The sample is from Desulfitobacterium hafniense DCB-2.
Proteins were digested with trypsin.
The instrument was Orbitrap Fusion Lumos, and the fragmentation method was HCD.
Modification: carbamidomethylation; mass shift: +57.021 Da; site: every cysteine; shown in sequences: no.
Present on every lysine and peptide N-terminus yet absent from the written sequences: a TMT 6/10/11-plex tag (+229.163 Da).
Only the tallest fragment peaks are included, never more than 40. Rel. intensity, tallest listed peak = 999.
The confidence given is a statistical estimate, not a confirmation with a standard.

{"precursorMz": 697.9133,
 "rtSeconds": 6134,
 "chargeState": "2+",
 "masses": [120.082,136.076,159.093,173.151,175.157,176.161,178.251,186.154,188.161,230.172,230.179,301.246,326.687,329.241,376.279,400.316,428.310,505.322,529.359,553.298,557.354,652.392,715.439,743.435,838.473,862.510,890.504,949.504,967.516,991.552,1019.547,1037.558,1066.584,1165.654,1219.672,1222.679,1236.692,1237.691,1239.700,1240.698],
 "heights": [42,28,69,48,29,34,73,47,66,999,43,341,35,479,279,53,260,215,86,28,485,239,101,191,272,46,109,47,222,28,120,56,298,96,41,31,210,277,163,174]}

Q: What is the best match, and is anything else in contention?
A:
#1 VVEWFEK - very strong, 99%

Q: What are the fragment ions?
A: 376.279 = y1 | 505.322 = y2 | 652.392 = y3 | 838.473 = y4 | 967.516 = y5 | 1066.584 = y6 | 329.241 = b1 | 428.310 = b2 | 557.354 = b3 | 743.435 = b4 | 890.504 = b5 | 1019.547 = b6 | 949.504 = y5-H2O | 301.246 = a1 | 400.316 = a2 | 529.359 = a3 | 715.439 = a4 | 862.510 = a5 | 991.552 = a6 | 120.082 = imm(F) | 159.093 = imm(W) | 230.172 = cleaved tag